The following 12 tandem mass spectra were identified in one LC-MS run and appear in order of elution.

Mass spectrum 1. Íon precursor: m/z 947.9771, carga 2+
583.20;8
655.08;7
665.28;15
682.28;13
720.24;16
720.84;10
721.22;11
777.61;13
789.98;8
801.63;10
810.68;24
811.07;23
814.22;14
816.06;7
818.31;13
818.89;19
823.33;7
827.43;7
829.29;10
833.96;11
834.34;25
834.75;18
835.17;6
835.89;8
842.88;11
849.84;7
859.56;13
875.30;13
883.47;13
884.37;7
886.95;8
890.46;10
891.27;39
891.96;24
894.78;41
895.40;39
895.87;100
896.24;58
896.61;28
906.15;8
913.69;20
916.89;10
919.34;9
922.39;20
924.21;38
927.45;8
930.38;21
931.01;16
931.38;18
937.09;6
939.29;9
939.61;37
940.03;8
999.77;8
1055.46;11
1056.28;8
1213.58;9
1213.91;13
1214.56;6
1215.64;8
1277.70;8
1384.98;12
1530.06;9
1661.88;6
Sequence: C[+57.0215]DHVAVGTGTVTHKGDIK
Est. probability: 90%
Other contenders: n/a
Chemical formula: C79H131N25O27S; Intensity explained: 8%; Source protein: Geranylgeranyl diphosphate reductase, chloroplastic (CHLP, Q9CA67)
What each peak is: 1055.46 y10; 1213.58 y12; 810.68 y16(2+); 583.20 b5; 682.28 b6; 823.33 b8-NH3; 939.29 prec-H2O(2+); 1056.28 y10 isotope

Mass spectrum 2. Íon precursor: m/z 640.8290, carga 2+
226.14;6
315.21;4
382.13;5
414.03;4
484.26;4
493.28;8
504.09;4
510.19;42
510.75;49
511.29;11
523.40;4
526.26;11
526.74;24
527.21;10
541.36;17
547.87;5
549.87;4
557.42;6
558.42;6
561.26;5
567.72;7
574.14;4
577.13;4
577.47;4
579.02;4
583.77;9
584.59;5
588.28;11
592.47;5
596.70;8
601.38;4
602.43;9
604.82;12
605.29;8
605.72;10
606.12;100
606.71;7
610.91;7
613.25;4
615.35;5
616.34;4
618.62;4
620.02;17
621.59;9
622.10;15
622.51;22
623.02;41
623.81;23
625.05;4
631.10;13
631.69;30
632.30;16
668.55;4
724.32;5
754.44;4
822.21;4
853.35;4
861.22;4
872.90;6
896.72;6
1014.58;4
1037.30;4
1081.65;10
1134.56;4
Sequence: HEDKVDPLAEK
Est. probability: 90%
Other contenders: n/a
Chemical formula: C55H89N15O20; Intensity explained: 15%
What each peak is: 557.42 y5; 1014.58 y9; 382.13 b3; 510.19 b4; 724.32 b6; 1134.56 b10; 754.44 y7-NH3; 493.28 b4-NH3; 631.69 prec-H2O(2+)

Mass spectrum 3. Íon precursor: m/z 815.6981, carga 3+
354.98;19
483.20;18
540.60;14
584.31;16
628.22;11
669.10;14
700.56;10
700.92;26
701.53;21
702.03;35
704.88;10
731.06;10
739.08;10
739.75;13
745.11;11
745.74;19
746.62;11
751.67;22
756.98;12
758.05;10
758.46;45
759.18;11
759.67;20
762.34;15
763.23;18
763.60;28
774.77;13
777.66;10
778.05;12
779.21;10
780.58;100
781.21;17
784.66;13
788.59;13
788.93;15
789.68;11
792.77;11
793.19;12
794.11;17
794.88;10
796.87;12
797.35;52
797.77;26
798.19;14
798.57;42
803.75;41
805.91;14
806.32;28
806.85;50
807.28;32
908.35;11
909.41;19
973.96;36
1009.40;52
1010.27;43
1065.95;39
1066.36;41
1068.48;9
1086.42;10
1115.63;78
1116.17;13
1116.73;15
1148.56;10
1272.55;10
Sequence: SKVLAESESSAFEDQC[+57.0215]GRC[+57.0215]ER
Est. probability: 90%
Other contenders: n/a
Chemical formula: C97H157N31O39S2; Intensity explained: 18%
What each peak is: 483.20 y7(2+); 909.41 y15(2+); 973.96 y16(2+); 1009.40 y17(2+); 1066.36 y18(2+); 1115.63 y19(2+); 628.22 b6

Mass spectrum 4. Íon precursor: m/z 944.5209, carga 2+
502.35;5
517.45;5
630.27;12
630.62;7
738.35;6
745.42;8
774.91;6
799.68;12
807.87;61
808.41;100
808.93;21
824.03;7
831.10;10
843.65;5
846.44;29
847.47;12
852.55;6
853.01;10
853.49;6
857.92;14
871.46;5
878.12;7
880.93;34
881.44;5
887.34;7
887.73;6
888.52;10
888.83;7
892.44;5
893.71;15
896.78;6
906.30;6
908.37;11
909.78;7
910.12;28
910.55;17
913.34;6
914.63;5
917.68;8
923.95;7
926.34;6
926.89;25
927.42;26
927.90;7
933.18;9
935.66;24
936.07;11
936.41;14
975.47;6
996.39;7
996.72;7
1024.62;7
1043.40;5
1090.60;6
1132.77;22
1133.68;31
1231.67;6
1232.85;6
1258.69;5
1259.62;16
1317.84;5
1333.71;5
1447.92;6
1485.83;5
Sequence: LAGVTNTVHSYDILTRK
Est. probability: 90%
Other contenders: n/a
Chemical formula: C83H138N24O26; Intensity explained: 16%
What each peak is: 517.45 y4; 630.27 y5; 745.42 y6; 908.37 y7; 1132.77 y9; 1231.67 y10; 824.03 y14(2+); 852.55 y15(2+); 893.71 b9; 1258.69 b12; 738.35 b8-H2O; 935.66 prec-H2O(2+); 1232.85 y10 isotope

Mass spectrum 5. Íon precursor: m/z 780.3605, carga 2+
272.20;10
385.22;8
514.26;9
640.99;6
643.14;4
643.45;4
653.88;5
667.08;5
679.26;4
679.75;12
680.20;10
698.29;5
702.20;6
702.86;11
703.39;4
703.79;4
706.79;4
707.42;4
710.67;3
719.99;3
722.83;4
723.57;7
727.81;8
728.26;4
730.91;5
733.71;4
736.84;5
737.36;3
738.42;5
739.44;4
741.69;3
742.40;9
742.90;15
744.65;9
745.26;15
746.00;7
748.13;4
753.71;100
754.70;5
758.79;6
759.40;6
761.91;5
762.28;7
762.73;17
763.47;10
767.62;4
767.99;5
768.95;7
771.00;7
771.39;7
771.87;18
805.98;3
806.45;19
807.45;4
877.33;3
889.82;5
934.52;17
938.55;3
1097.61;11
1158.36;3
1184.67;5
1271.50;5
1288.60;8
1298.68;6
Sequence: FNNSYQYEELPR
Est. probability: 99%
Other contenders: n/a
Chemical formula: C70H98N18O23; Intensity explained: 22%; Source protein: Putative retroelement pol polyprotein (At2g06950, Q9SLL4)
What each peak is: 272.20 y2; 385.22 y3; 514.26 y4; 643.45 y5; 806.45 y6; 934.52 y7; 1097.61 y8; 1184.67 y9; 1298.68 y10; 1288.60 b10; 737.36 b6-NH3; 1271.50 b10-NH3; 771.39 prec-H2O(2+); 807.45 y6 isotope

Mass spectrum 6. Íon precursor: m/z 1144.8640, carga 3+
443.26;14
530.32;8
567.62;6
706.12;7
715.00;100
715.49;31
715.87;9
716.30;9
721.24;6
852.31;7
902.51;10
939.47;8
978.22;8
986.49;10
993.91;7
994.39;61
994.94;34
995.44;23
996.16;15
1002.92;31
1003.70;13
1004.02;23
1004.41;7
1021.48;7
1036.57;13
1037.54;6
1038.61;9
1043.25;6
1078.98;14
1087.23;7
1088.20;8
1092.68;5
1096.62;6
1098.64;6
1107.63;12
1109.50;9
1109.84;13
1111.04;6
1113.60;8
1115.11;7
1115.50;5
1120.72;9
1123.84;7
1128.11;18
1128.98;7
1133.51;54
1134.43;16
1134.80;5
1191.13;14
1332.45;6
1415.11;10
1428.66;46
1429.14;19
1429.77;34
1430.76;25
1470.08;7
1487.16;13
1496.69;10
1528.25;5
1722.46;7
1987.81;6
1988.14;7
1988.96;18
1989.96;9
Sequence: QPPSHPPPGSAPSQQYYNAPPTPPSMYDGPGGR
Est. probability: 90%
Other contenders: n/a
Chemical formula: C152H218N42O48S; Intensity explained: 37%
What each peak is: 443.26 y5; 721.24 y7; 852.31 y8; 939.47 y9; 1133.51 y11; 1428.66 y14; 715.00 y14(2+); 1098.64 y20(2+); 1002.92 b19(2+); 1115.50 y11-H2O; 530.32 b5-NH3; 993.91 b19-H2O(2+); 1429.14 b27-H2O(2+); 1036.57 y10 or b11-NH3; 1487.16 b28-NH3(2+) or b28-H2O(2+); 1134.43 y11 isotope

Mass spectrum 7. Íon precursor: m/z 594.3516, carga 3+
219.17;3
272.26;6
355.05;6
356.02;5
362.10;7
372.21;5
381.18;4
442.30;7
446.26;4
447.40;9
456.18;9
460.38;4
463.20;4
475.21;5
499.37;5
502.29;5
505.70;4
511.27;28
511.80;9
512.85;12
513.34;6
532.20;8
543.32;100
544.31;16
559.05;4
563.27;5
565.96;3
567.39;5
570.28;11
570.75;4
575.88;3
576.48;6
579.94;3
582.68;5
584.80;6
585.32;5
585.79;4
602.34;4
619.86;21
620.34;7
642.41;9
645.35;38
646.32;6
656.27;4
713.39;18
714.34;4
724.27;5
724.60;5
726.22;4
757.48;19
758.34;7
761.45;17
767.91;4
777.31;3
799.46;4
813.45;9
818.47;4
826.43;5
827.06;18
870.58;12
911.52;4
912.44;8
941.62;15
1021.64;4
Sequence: KPAMKEIIIDVPLASR
Est. probability: 90%
Other contenders: n/a
Chemical formula: C80H141N21O22S; Intensity explained: 42%
What each peak is: 543.32 y5; 642.41 y6; 757.48 y7; 870.58 y8; 827.06 y15(2+); 911.52 b8; 456.18 b8(2+); 512.85 b9(2+); 570.28 b10(2+); 619.86 b11(2+); 447.40 b8-H2O(2+); 544.31 y5 isotope; 758.34 y7 isotope

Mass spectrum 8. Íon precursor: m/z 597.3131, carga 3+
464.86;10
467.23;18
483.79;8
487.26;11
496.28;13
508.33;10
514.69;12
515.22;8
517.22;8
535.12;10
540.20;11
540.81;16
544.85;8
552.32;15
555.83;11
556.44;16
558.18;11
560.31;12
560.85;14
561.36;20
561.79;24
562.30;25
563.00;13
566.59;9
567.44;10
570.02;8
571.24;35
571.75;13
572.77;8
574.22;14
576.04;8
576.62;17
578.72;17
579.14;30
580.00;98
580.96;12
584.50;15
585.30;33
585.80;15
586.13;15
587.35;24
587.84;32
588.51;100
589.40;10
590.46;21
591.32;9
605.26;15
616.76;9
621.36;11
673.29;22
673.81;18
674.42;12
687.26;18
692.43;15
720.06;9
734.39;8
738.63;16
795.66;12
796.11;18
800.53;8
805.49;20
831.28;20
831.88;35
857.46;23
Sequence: KADAGDEAVKLSPWFR
Est. probability: 99%
Other contenders: n/a
Chemical formula: C81H124N22O24; Intensity explained: 18%
What each peak is: 508.33 y3; 605.26 y4; 692.43 y5; 805.49 y6; 517.22 y8(2+); 552.32 y9(2+); 738.63 y13(2+); 796.11 y14(2+); 831.88 y15(2+); 558.18 b6; 687.26 b7; 857.46 b9

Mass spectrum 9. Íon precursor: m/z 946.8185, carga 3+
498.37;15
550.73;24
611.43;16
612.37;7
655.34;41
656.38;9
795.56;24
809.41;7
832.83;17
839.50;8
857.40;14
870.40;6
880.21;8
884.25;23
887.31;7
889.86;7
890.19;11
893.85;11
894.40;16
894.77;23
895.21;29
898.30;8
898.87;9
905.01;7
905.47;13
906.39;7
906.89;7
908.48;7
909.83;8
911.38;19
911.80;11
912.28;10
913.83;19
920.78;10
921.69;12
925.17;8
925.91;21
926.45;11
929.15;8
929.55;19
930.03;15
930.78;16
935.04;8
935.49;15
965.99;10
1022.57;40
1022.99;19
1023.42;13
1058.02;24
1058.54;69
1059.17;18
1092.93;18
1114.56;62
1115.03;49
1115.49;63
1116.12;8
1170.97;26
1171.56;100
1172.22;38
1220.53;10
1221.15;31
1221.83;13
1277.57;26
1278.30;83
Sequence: VGKNVIIANSEGIQEADRSSDGFYIR
Est. probability: 90%
Other contenders: n/a
Chemical formula: C122H196N36O42; Intensity explained: 35%
What each peak is: 655.34 y5; 550.73 y9(2+); 1022.57 y18(2+); 1058.02 y19(2+); 1114.56 y20(2+); 1171.56 y21(2+); 1220.53 y22(2+); 1277.57 y23(2+); 498.37 b5; 611.43 b6; 795.56 b8; 870.40 b17(2+); 1092.93 b21(2+); 839.50 y7-H2O; 926.45 y8-H2O; 857.40 y7 or y15(2+); 612.37 b6 isotope; 656.38 y5 isotope

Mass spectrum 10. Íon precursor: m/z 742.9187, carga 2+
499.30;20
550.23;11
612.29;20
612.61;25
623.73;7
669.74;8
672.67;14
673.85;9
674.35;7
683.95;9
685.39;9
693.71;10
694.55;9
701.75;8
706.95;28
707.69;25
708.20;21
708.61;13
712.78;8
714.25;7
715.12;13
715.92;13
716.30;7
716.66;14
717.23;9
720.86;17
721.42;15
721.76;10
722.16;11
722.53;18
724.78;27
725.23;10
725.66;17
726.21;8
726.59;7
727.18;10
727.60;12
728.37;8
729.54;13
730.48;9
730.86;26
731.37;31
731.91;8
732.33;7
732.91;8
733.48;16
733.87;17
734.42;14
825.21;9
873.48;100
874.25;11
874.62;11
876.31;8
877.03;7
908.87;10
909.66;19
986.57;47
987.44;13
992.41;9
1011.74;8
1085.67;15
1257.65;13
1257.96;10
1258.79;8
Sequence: KVTAVIPYFGYAR
Est. probability: 90%
Other contenders: n/a
Chemical formula: C72H109N17O17; Intensity explained: 26%
What each peak is: 873.48 y7; 986.57 y8; 1085.67 y9; 1257.65 y11; 499.30 b5; 612.61 b6; 733.87 prec-H2O(2+); 987.44 y8 isotope

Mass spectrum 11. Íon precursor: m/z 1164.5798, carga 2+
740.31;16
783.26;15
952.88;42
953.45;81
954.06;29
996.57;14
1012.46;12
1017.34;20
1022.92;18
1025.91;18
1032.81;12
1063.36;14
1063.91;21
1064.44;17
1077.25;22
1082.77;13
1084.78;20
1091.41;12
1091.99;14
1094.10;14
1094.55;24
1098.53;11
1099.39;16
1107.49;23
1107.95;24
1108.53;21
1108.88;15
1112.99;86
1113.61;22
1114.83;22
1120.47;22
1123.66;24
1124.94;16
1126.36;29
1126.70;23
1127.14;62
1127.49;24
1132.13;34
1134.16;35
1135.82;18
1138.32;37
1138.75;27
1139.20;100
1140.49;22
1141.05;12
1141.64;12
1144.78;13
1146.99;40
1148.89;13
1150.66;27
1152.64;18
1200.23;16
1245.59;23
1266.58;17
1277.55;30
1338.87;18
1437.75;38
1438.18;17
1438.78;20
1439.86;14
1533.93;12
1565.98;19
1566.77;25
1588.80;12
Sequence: FFEPEIKGDSPELVEYIGMK
Est. probability: 90%
Other contenders: n/a
Chemical formula: C108H162N22O33S; Intensity explained: 12%
What each peak is: 740.31 y6; 1437.75 y13; 1565.98 y14; 953.45 y17(2+); 1150.66 b10; 1588.80 b14

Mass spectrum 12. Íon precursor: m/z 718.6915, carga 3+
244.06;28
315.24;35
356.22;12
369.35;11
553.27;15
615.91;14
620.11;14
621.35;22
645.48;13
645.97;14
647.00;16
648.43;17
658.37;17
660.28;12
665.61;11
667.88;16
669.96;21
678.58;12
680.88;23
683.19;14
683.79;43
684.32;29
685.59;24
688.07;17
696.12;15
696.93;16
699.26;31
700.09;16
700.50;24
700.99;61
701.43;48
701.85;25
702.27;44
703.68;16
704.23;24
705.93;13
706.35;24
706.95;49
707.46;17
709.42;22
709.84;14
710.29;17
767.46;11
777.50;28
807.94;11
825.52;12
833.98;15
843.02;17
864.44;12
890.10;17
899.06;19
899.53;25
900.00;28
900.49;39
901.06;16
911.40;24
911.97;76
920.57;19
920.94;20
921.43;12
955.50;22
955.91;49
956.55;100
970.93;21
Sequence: AAAAAPC[+57.0215]ILFFDEFDSIAPK
Est. probability: 90%
Other contenders: n/a
Chemical formula: C100H148N22O29S; Intensity explained: 16%
What each peak is: 244.06 y2; 315.24 y3; 777.50 y7; 658.37 y11(2+); 900.00 y15(2+); 970.93 y17(2+); 356.22 b5; 920.57 b17(2+); 955.91 b18(2+)

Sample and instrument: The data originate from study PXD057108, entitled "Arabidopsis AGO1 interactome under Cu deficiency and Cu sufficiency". Origin (species): Arabidopsis thaliana. Digestion of the proteins employed trypsin. Instrument used: Orbitrap Fusion. Fragmentation used: CID. Expect fragment mass errors of up to 0.5 m/z.